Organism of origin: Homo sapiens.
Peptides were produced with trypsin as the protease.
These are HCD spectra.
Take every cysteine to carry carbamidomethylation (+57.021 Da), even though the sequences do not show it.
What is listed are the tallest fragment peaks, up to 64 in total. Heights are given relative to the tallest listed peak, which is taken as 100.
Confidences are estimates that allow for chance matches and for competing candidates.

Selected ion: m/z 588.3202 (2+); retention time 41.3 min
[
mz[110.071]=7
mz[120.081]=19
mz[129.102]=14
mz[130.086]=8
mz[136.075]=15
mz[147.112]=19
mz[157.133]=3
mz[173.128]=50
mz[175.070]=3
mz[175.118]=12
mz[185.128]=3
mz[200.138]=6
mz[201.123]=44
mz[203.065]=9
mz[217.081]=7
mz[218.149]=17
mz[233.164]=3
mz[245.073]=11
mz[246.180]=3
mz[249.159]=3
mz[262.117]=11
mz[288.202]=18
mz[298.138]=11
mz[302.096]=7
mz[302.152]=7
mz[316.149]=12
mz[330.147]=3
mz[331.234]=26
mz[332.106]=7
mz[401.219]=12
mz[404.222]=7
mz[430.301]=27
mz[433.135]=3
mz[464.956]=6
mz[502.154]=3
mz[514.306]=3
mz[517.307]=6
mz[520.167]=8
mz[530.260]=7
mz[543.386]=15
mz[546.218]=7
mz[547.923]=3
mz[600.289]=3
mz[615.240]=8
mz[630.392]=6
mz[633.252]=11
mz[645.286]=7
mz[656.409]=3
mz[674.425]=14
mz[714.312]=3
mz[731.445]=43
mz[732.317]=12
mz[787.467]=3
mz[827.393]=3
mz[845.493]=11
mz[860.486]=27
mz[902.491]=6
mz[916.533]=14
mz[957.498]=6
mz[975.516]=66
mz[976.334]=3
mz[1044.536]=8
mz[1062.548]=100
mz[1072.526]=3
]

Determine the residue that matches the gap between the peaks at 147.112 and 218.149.
The gap equals 71.037 and corresponds to alanine (A), which has a residue mass of 71.037.

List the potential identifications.
- ISDEGMIVIAK, probability 99%

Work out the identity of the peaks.
1062.548 y10, 975.516 y9, 173.128 a2, 201.123 b2, 731.445 y7, 860.486 y8, 430.301 y4, 331.234 y3, 147.112 y1, 218.149 y2, 543.386 y5, 674.425 y6, 129.102 y1-H2O, 316.149 b3, 401.219 int(GMIV), 298.138 b3-H2O, 633.252 b6, 203.065 int(SD), 1044.536 y10-H2O, 130.086 y1-NH3, 615.240 b6-H2O, 332.106 int(SDE), 302.152 int(GMI), 302.096 int(DEG), 200.138 y2-H2O, 957.498 y9-H2O, 433.135 int(DEGM), 185.128 int(IA), 157.133 int(IA-CO), 175.070 int(SD-CO), 827.393 b8-H2O

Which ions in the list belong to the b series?
b2, b3 and b6.

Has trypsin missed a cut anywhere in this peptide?
No.